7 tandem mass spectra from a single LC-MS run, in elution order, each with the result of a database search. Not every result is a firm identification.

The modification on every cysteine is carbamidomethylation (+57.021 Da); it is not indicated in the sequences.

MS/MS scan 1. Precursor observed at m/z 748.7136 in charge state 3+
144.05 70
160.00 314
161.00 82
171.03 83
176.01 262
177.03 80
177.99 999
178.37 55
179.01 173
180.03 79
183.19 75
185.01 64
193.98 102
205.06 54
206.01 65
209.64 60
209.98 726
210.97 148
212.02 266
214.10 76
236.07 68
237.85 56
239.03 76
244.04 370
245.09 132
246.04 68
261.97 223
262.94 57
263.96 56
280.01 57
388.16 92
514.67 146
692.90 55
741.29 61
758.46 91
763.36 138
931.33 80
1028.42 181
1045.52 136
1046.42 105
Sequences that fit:
#1 APLQPQQPPATSPGGGDEKPSGK [0.90]
Mass error: +0.3 ppm
Backbone bonds with an ion: 4 of 22
Neutral mass: 2243.119 Da
Marked peaks: 388.16 = y_4 | 931.33 = y_10 | 514.67 = y_11++ | 741.29 = y_16++ | 763.36 = b_7 | 1028.42 = y_11 or b_10

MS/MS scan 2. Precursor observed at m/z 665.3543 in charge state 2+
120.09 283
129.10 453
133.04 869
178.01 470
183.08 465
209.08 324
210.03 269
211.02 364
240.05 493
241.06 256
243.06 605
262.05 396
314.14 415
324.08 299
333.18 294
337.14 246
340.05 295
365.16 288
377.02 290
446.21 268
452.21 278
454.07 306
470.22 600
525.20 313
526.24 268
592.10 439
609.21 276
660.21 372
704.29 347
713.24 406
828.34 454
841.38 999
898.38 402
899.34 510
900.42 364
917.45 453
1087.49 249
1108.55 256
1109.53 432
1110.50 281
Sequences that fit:
#1 LEAVQETLAAER [0.99]
Mass error: +0.3 ppm
Backbone bonds with an ion: 6 of 11
Neutral mass: 1328.694 Da
Marked peaks: 446.21 = y_4 | 660.21 = y_6 | 917.45 = y_8 | 1087.49 = y_10 | 609.21 = y_11++ | 243.06 = b_2 | 314.14 = b_3

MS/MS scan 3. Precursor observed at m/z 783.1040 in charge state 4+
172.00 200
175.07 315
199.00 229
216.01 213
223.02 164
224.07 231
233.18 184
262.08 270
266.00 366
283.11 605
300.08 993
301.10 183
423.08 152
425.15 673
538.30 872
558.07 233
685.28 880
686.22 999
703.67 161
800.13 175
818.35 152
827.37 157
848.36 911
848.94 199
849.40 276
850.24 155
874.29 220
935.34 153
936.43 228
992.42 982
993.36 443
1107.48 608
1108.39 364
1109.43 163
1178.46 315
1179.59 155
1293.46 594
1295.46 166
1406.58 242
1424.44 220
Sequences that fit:
#1 NGQPESEDKYGTTTSQLDADGSYFLYSR [0.99]
Mass error: +0.7 ppm
Backbone bonds with an ion: 15 of 27
Neutral mass: 3128.387 Da
Marked peaks: 175.07 = y_1 | 262.08 = y_2 | 425.15 = y_3 | 538.30 = y_4 | 685.28 = y_5 | 848.36 = y_6 | 935.34 = y_7 | 992.42 = y_8 | 1107.48 = y_9 | 1178.46 = y_10 | 1293.46 = y_11 | 1406.58 = y_12 | 703.67 = y_12++ | 172.00 = b_2 | 300.08 = b_3 | 199.00 = b_4++ | 993.36 = y_8 isotope | 1108.39 = y_9 isotope | 1179.59 = y_10 isotope

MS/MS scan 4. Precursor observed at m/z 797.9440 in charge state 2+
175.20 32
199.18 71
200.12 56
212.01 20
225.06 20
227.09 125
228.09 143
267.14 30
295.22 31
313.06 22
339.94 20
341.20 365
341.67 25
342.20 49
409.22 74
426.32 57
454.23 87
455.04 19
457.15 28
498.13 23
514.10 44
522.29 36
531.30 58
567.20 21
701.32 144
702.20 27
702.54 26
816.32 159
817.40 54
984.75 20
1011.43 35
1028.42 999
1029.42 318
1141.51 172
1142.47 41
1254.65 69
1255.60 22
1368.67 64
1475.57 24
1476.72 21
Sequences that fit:
#1 ILNLLPDDAVGPTTR [0.99]
Mass error: +0.5 ppm
Backbone bonds with an ion: 8 of 14
Neutral mass: 1593.873 Da
Marked peaks: 175.20 = y_1 | 531.30 = y_5 | 701.32 = y_7 | 816.32 = y_8 | 1028.42 = y_10 | 1141.51 = y_11 | 1254.65 = y_12 | 1368.67 = y_13 | 227.09 = b_2 | 341.20 = b_3 | 454.23 = b_4 | 567.20 = b_5 | 514.10 = y_5-NH3 | 1011.43 = y_10-NH3 | 199.18 = a_2 | 313.06 = a_3 | 426.32 = a_4 | 455.04 = b_4 isotope | 702.20 = y_7 isotope | 817.40 = y_8 isotope | 1029.42 = y_10 isotope | 1142.47 = y_11 isotope | 1255.60 = y_12 isotope

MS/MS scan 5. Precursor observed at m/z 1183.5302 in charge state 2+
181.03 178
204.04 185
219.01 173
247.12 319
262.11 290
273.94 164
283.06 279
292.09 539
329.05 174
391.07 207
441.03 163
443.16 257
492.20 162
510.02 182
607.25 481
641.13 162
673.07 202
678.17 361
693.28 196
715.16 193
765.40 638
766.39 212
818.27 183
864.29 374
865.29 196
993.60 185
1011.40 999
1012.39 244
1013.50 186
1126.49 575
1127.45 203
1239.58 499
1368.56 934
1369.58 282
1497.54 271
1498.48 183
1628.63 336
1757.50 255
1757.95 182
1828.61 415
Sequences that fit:
#1 VFYQAEMEELDFVSASEESR [0.99]
Mass error: +1.6 ppm
Backbone bonds with an ion: 15 of 19
Neutral mass: 2365.046 Da
Marked peaks: 262.11 = y_2 | 391.07 = y_3 | 607.25 = y_5 | 678.17 = y_6 | 765.40 = y_7 | 864.29 = y_8 | 1011.40 = y_9 | 1126.49 = y_10 | 1239.58 = y_11 | 1368.56 = y_12 | 1497.54 = y_13 | 1628.63 = y_14 | 1757.50 = y_15 | 1828.61 = y_16 | 247.12 = b_2 | 219.01 = a_2 | 510.02 = a_4 | 766.39 = y_7 isotope | 865.29 = y_8 isotope | 1012.39 = y_9 isotope | 1369.58 = y_12 isotope | 1498.48 = y_13 isotope

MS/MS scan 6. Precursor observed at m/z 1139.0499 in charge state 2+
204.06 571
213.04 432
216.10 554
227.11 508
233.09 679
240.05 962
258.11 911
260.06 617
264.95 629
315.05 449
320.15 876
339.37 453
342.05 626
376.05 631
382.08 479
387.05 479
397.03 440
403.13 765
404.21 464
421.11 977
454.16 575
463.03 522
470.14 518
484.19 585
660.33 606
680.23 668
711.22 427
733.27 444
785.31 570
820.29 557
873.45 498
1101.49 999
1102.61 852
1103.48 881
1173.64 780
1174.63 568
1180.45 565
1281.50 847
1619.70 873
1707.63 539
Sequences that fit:
#1 TAFISDFTITADENAFTGDIK [0.90]
Mass error: +0.2 ppm
Backbone bonds with an ion: 5 of 20
Neutral mass: 2276.085 Da
Marked peaks: 260.06 = y_2 | 680.23 = y_6 | 1180.45 = y_11 | 1281.50 = y_12 | 320.15 = b_3

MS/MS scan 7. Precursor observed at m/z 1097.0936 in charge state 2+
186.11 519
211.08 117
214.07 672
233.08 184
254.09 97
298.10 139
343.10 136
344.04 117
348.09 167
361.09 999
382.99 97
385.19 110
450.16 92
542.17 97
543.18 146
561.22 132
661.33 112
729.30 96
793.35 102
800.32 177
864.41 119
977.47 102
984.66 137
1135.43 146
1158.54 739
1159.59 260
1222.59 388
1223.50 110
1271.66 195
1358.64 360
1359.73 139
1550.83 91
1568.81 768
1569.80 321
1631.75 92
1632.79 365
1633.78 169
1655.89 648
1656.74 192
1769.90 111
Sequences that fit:
#1 NVFISPLSISSALAMVLM[Oxidation]GAR [0.40]
#2 NVFISPLSLSSALAMVLM[Oxidation]GAR [0.40]
#3 NVFISPLSISSALAM[Oxidation]VLMGAR [0.10]
Neutral mass: 2192.173 Da
Marked peaks (first sequence): 450.16 = y_4 | 793.35 = y_7 | 864.41 = y_8 | 977.47 = y_9 | 1135.43 = y_11 | 1222.59 = y_12 | 1632.79 = y_16 | 214.07 = b_2 | 361.09 = b_3 | 561.22 = b_5 | 343.10 = b_3-H2O | 543.18 = b_5-H2O | 186.11 = a_2 | 1223.50 = y_12 isotope | 1633.78 = y_16 isotope

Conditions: The digesting enzyme was trypsin. Fragmentation: HCD. MS2 resolution: low (0.5 m/z tolerance).